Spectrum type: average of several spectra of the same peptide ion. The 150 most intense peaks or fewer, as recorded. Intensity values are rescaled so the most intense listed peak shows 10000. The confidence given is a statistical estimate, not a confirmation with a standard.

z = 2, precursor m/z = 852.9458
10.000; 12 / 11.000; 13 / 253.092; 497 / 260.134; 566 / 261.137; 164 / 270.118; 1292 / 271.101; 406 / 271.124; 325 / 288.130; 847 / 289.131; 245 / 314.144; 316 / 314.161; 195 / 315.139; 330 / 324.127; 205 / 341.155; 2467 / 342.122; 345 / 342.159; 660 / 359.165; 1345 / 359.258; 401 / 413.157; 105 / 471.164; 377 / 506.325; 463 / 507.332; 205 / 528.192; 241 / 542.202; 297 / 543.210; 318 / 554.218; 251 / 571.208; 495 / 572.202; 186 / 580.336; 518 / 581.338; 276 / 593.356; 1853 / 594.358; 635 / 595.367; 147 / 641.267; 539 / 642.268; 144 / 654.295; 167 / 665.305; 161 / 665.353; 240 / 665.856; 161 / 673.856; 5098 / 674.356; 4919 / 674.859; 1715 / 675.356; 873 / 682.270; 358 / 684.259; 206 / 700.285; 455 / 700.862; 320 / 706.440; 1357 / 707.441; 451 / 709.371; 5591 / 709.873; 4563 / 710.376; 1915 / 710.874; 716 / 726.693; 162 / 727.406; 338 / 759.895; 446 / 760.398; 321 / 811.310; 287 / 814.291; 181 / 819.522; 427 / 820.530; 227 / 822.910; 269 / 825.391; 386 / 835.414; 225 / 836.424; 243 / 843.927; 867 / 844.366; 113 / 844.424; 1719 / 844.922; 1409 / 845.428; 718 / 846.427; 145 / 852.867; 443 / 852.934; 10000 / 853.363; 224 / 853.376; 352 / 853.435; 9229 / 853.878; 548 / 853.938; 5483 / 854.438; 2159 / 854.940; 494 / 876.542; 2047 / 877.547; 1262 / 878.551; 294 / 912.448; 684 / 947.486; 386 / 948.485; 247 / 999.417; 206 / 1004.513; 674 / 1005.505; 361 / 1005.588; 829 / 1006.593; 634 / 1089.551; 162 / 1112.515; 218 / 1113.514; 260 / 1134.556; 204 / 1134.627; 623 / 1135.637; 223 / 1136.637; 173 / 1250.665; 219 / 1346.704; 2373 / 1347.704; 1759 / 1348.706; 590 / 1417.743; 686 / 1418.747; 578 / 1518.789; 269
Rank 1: WTAPDEEGLISFLVK
Estimated confidence: 0.99
Alternatives: none in contention
PTMs: none
Calculated monoisotopic mass: 1703.8770 Da
Explained intensity: 88%
Bonds covered: 11 of 14
From protein: Flap endonuclease 1 (FEN1, B4FHY0)
Position in protein: 298-312
Organism: Zea mays
Fragment ions: 852.93 [parent++] | 853.44 [parent++ iso1] | 709.37 [y13++] | 853.94 [parent++ iso2] | 673.86 [y12++] | 674.36 [y12++ iso1] | 709.87 [y13++ iso1] | 341.16 [b3-H2O+] | 1346.70 [y12+] | 854.44 [parent++ iso3] | 876.54 [y8+] | 710.38 [y13++ iso2] | 593.36 [y5+] | 1347.70 [y12+ iso1] | 844.42 [parent-NH3++] | 674.86 [y12++ iso2] | 844.92 [parent-NH3++ iso1] | 706.44 [y6+] | 359.17 [b3+] | 270.12 [b2-H2O+] | 877.55 [y8+ iso1] | 675.36 [y12++ iso3] | 843.93 [parent-H2O++] | 288.13 [b2+] | 1005.59 [y9+] | 845.43 [parent-NH3++ iso2] | 710.87 [y13++ iso3] | 1417.74 [y13+] | 342.16 [b3-H2O+ iso1] | 594.36 [y5+ iso1] | 1006.59 [y9+ iso1] | 1134.63 [y10+] | 1348.71 [y12+ iso2] | 1418.75 [y13+ iso1] | 260.13 [a2+] | 641.27 [internal PDEEGL] | 506.33 [y4+] | 700.29 [b6+] | 707.44 [y6+ iso1] | 759.90 [y14++] | 819.52 [y7+] | 359.26 [y3+] | 471.16 [internal PDEE] | 682.27 [b6-H2O+] | 342.12 [internal PDE] | 271.12 [b2-H2O+ iso1] | 760.40 [y14++ iso1] | 700.86 [y13-NH3++] | 878.55 [y8+ iso2] | 811.31 [b7-H2O+] | 1518.79 [y14+] | 1113.51 [b10+ iso1] | 289.13 [b2+ iso1] | 528.19 [internal PDEEG] | 820.53 [y7+ iso1] | 1135.64 [y10+ iso1] | 1112.52 [b10+] | 999.42 [b9+] | 507.33 [y4+ iso1] | 1136.64 [y10+ iso2] | 261.14 [a2+ iso1] | 595.37 [y5+ iso2] | 642.27 [internal PDEEGL iso1] | 413.16 [internal APDE]

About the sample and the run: The origin of the sample is Zea mays. Fragmentation method: CID.